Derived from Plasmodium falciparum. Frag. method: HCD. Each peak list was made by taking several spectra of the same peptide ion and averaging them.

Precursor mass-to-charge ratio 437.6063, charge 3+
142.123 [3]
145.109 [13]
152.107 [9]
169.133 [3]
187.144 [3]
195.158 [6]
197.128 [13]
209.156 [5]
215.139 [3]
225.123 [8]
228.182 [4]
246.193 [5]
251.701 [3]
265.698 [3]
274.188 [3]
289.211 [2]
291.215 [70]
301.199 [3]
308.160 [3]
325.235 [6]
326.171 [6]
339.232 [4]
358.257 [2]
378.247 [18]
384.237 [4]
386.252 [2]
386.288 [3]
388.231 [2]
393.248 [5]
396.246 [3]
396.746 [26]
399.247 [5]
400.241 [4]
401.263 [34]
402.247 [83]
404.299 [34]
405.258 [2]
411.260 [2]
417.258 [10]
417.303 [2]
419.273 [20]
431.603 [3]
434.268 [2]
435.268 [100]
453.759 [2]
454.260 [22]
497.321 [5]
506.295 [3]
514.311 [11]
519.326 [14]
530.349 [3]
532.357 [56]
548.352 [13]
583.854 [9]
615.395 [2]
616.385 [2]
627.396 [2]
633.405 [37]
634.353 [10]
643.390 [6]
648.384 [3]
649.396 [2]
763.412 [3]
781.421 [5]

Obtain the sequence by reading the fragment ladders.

Precursor m/z = 437.6063, charge = 3+, neutral mass = 1309.797 Da.

Take water plus a proton (19.018) as the start and read the y series from the C-terminus:
y1 291.215: +272.197 = K(+144.10)
y2 404.299: +113.084 = L/I
y3 519.326: +115.027 = D
y4 634.353: +115.027 = D
y5 781.421: +147.068 = F
What remains between the final y ion and the whole peptide (MH+)? 529.38 = a gap that fits K(+144.10) + L/I, after taking off the terminal +144.10 (order open)

These singly charged ions give only part of the sequence: [gap 529.38]FDDLK(+144.10). Any L could be I.

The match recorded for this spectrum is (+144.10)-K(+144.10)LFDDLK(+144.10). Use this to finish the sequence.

(+144.10)-K(+144.10)L weighs 529.383, for the gap of 529.38.
The peptide's calculated mass is 1309.797 Da.

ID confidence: 0.99
Annotation:
tag ion	145.11
b1++	209.16
b2++	265.70
y1-NH3+	274.19
y1+	291.22
b3++	339.23
y2-H2O+	386.29
b4-NH3++	388.23
b4++	396.75
y2+	404.30
b1+	417.30
precursor-H2O+++	431.60
b5++	454.26
y3+	519.33
y4+	634.35
y5-H2O+	763.41
y5+	781.42